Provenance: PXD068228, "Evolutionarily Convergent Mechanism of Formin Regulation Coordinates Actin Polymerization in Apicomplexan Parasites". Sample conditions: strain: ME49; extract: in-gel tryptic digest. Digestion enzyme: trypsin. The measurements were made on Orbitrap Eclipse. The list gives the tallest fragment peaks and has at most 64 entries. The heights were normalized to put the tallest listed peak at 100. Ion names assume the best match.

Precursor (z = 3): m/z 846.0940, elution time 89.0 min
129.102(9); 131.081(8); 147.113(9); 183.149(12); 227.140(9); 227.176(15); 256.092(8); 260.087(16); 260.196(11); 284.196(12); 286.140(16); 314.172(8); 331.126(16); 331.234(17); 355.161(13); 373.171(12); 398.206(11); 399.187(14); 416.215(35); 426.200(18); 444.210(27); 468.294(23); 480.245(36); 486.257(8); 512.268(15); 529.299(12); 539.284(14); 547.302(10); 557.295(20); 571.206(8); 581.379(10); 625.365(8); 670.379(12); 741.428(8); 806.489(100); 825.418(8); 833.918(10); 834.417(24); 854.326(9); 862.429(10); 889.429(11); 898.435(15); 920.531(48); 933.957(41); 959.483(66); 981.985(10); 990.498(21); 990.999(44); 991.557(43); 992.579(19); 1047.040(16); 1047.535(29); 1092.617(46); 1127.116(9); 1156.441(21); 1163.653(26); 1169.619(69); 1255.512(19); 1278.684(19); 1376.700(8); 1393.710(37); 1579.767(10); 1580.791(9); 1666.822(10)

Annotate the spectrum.
129.102  y1-H2O
131.081  a2
147.113  y1
227.176  internal LL
256.092  b3-H2O
260.087  internal SDG
260.196  y2
284.196  internal GLL
286.140  internal DGL
314.172  internal LAE
331.126  b4
331.234  y3
373.171  internal SDGL
416.215  a5
426.200  b5-H2O
444.210  b5
468.294  y4
529.299  a6
539.284  b6-H2O
547.302  internal PQLHA
557.295  b6
581.379  y5
670.379  b7
806.489  y7
833.918  y15++
889.429  y16-H2O++
898.435  y16++
920.531  y8
933.957  y17++
981.985  y18-NH3++
990.498  y18++
990.999  y18++ iso1
1047.040  y19++
1047.535  y19++ iso1
1092.617  y10
1163.653  y11
1278.684  y12
1393.710  y13
1666.822  y15

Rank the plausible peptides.
ASDGLLLAESWDDATANPQLHALK (prob. 99%)

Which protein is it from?
Synaptobrevin family protein (TGME49_270070, S8F4J7), residues 10 to 33.

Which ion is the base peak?
You are looking at y7 at m/z 806.489, which corresponds to the last 7 residues (PQLHALK), charge 1+.

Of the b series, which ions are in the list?
b4, b5, b6 and b7.